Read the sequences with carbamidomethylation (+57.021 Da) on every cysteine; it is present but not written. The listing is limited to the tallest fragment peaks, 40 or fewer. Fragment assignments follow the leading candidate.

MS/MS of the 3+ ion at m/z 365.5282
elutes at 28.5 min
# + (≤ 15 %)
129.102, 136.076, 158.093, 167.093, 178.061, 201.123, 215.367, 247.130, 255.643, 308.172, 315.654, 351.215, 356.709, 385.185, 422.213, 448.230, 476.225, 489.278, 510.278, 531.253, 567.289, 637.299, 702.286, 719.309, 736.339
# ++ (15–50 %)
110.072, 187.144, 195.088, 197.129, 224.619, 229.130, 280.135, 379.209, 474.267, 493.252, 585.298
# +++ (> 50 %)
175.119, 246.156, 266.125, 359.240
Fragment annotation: [(175.12, "y1"), (246.16, "y2"), (359.24, "y3"), (474.27, "y4"), (266.13, "b3"), (379.21, "b4"), (493.25, "b5"), (247.13, "b5++"), (736.34, "b7"), (158.09, "y1-NH3"), (229.13, "y2-NH3"), (585.30, "y5-NH3"), (476.23, "b5-NH3"), (719.31, "b7-NH3"), (351.22, "a4"), (167.09, "int(GH-CO)"), (195.09, "int(GH)"), (308.17, "int(GHI)"), (422.21, "int(GHIN)"), (110.07, "immonium H")]
Match: AGHINQDLAR
Probability correct: 99%
Next best: none close
Mods: none
Elemental formula: C45H75N17O15
Theoretical neutral mass: 1093.5629 Da
Precursor error: -0.1 ppm
Share of listed intensity explained: 71%
Bonds covered: 7 of 9
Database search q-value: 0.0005

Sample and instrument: The proteins had been digested by trypsin. Mass spectrometer used: Q Exactive HF.